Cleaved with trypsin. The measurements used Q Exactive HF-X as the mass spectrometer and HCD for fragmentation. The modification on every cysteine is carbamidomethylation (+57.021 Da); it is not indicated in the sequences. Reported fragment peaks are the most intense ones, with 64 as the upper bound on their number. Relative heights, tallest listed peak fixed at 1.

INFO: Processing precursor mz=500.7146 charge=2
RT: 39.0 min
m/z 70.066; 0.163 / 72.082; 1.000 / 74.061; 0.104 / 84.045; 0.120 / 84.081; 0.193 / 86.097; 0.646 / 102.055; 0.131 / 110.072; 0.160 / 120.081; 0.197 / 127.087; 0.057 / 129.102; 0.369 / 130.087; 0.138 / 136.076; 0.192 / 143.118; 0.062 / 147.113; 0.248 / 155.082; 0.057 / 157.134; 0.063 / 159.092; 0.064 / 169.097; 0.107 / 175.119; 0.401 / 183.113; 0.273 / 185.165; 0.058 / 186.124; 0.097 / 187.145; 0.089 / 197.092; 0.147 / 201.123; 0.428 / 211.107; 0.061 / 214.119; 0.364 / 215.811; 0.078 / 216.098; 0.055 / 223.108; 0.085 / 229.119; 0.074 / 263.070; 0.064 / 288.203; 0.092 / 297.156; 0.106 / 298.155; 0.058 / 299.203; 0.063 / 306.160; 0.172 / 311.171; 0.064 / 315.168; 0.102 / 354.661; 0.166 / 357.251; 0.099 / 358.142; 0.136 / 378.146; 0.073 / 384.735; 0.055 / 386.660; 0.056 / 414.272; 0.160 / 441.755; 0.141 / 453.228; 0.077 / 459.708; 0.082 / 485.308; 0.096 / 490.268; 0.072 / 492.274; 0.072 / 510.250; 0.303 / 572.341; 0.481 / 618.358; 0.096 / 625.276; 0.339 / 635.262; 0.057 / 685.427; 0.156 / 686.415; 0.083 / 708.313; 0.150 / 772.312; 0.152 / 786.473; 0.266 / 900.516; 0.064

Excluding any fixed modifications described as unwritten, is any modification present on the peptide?
The answer is yes: oxidation on M3.

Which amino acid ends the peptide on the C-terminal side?
Arginine (R).

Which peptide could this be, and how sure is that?
* EVM[Oxidation]DGFMR - 99%

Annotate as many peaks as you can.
[(72.082, "immonium V"), (201.123, "a_2"), (175.119, "y_1"), (625.276, "y_5"), (510.250, "y_4"), (120.081, "immonium F"), (306.160, "y_2"), (354.661, "y_6-CH4SO 2+"), (772.312, "y_6"), (708.313, "y_6-CH4SO"), (358.142, "b_3-H2O"), (102.055, "a_1"), (84.045, "immonium E-H2O"), (453.228, "y_3"), (229.119, "b_2"), (378.146, "y_6-NH3 2+"), (211.107, "b_2-H2O"), (386.660, "y_6 2+")]
Apparently also in the isolation window: VNTISAGPLK (2+, m/z 500.30): y_1 147.113, b_2 214.119, b_3 315.168, y_3 357.251, y_4 414.272, y_5 485.308, y_6 572.341, y_7 685.427, y_8 786.473, y_9 900.516